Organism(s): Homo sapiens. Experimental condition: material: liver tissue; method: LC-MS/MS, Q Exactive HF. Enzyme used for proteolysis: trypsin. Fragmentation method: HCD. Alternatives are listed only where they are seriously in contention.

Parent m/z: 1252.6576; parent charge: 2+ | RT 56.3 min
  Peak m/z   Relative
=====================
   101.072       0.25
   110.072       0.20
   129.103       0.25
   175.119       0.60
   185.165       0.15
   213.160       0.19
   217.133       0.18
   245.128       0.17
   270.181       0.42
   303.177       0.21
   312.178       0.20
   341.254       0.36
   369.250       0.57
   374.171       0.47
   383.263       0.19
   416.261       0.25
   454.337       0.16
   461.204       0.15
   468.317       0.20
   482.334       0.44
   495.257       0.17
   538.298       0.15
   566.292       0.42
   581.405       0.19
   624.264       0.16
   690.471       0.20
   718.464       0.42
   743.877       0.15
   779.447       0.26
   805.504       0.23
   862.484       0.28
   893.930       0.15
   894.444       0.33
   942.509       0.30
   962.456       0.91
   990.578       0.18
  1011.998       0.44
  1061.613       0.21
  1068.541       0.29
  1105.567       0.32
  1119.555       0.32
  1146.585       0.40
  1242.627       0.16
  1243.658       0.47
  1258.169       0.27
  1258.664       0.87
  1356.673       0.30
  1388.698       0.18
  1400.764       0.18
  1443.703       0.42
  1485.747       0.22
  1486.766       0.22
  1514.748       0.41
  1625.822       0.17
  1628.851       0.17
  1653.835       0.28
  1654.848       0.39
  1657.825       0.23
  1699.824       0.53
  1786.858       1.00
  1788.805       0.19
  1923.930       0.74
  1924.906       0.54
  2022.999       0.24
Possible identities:
* LVGVLVHSGQASGGHYYSYIIQR 99%
Mods: none
Elemental formula: C114H174N32O32
Monoisotopic mass: 2503.2972 Da
Precursor error: +1.4 ppm
Intensity explained: 62%
Backbone bonds with an ion: 17 of 22
Order not fixed by the main ion series: L1-V2, G9-Q10, S18-I20
Fragment assignments:
101.07: imm. Q
110.07: imm. H
175.12: y1
185.17: a2
213.16: b2
270.18: b3
303.18: y2
341.25: a4
369.25: b4
416.26: y3
454.34: a5
482.33: b5
581.41: b6
690.47: a7
718.46: b7
779.45: y6
805.50: b8
893.93: y16++
942.51: y7
962.46: y17++
990.58: b10
1012.00: y18++
1061.61: b11
1068.54: y19++
1105.57: y8
1146.59: y21++
1242.63: y9
1243.66: p-H2O++
1356.67: y11
1443.70: y12
1514.75: y13
1699.82: y15
1786.86: y16
1923.93: y17
2023.00: y18